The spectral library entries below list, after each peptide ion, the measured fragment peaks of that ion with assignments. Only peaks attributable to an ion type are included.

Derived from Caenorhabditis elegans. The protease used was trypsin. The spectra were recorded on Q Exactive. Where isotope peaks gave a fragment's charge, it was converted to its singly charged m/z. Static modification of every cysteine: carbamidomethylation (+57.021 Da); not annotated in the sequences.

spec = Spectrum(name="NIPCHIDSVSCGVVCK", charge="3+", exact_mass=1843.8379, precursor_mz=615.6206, msms=[(147.112, 14.9, "y1+"), (200.139, 100.0, "a2+"), (228.134, 8.2, "b2+"), (289.133, 3.9, "y2-H2O+"), (307.143, 47.6, "y2+"), (395.149, 13.3, "internal PCH"), (406.210, 7.2, "y3+"), (508.234, 3.0, "internal IPCH"), (562.297, 6.0, "y5+"), (722.325, 4.4, "y6+"), (809.360, 60.3, "y7+"), (1110.500, 25.7, "y10+"), (1223.569, 4.8, "y11+"), (1360.634, 25.9, "y12+")])
Match confidence: 99%